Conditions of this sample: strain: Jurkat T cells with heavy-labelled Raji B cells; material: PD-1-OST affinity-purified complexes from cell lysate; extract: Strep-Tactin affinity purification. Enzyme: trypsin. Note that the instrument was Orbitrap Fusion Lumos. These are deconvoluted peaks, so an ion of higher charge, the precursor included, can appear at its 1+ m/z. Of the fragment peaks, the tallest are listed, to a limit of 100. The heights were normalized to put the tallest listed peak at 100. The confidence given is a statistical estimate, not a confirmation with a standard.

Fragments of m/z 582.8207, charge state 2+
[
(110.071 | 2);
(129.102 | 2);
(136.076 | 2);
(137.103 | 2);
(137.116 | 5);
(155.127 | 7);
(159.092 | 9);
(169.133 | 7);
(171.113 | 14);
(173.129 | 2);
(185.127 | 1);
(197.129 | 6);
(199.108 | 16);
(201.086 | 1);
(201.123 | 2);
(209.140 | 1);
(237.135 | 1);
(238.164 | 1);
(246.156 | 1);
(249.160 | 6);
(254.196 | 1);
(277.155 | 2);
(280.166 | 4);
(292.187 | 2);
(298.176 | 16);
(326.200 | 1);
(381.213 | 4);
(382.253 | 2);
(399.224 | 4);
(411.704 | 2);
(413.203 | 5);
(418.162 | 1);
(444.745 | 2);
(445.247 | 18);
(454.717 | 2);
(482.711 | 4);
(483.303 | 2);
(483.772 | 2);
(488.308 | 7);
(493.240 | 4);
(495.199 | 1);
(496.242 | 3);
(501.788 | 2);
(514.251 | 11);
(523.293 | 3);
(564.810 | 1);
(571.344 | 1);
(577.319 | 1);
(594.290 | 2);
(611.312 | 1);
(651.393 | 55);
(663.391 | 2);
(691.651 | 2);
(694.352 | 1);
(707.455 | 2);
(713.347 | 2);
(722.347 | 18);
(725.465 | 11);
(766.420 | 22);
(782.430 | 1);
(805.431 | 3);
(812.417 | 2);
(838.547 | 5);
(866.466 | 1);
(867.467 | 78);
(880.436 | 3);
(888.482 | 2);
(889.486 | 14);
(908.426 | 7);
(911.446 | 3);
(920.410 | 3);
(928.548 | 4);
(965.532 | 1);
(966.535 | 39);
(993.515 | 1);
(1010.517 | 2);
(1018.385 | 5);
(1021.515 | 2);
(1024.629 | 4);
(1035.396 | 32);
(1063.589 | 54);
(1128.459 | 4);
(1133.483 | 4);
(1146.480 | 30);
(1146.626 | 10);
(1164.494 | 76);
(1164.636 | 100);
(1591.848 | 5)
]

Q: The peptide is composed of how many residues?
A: Its length is 12 residues.

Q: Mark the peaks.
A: 137.12 y1-H2O, 155.13 y1, 169.13 internal-PV-CO, 171.11 a2, 173.13 internal-VT-CO, 197.13 internal-PV, 199.11 b2, 201.12 internal-VT, 254.20 y2, 280.17 b3-H2O, 298.18 b3, 326.20 y7++, 381.21 b4-H2O, 382.25 y4, 399.22 b4, 413.20 internal-PVTD, 483.30 y5, 483.77 y10++, 496.24 b5-H2O, 514.25 b5, 523.29 y11-H2O++, 651.39 y7, 766.42 y8, 867.47 y9, 911.45 b10, 966.54 y10, 1010.52 b11, 1063.59 y11, 1164.64 p

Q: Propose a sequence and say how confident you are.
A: TPVTDPATGAVK[+8.0142] [confident, 99%]

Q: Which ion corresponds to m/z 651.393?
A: At m/z 651.393 the ion is y7, which denotes the last 7 residues (PATGAVK), charge 1+.

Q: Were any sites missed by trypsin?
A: Zero.

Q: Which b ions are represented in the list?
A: b2, b3, b4, b5, b10 and b11.